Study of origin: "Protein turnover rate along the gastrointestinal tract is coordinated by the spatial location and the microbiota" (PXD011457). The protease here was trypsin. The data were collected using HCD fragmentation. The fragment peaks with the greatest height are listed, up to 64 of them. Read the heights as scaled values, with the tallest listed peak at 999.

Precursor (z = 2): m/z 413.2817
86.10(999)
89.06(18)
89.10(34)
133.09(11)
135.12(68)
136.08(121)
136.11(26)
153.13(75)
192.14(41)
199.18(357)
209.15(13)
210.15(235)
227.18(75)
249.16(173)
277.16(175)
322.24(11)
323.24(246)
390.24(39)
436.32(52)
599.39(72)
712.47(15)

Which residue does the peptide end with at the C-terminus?
Lysine, K.

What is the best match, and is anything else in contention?
LLYILGK(+6)
Confidence in the match: 99%

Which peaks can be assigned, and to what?
- immonium L/I, 86.10
- y1-H2O, 135.12
- immonium Y, 136.08
- y1-NH3, 136.11
- y1, 153.13
- y2-H2O, 192.14
- a2, 199.18
- y2, 210.15
- b2, 227.18
- int. LY-CO, 249.16
- int. LY, 277.16
- y3, 323.24
- b3, 390.24
- y4, 436.32
- y5, 599.39
- y6, 712.47

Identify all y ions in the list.
y1, y2, y3, y4, y5 and y6.

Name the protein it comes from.
Odorant-binding protein 1b (Obp1b, A2AEP0), residues 128 to 134; the same sequence is also encoded elsewhere (other genes: 1).

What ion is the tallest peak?
m/z 86.10 is labelled immonium L/I, which refers to the immonium ion of leucine or isoleucine.

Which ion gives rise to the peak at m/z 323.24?
The signal at m/z 323.24 corresponds to y3, namely the last 3 residues (LGK), charge 1+.